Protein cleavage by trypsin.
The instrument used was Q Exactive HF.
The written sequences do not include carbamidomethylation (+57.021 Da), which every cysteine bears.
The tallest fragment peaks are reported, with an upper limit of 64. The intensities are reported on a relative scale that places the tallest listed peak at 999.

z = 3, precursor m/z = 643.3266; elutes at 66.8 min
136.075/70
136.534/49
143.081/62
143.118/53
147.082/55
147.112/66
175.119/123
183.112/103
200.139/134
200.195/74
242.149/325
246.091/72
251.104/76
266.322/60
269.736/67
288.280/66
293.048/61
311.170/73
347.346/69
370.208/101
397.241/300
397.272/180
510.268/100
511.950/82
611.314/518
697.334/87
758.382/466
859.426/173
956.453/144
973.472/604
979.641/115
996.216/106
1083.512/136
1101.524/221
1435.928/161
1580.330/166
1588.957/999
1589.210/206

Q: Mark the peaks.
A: y1 (175.119), y4 (510.268), y5 (611.314), y6 (758.382), y7 (859.426), y8 (973.472), y9 (1101.524), b2 (242.149), b3 (370.208), y8-NH3 (956.453), y9-H2O (1083.512), b6-NH3 (697.334), int(MN) (246.091)

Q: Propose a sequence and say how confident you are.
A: LQQVMNIQNTFTSFTR
Est. probability: 99%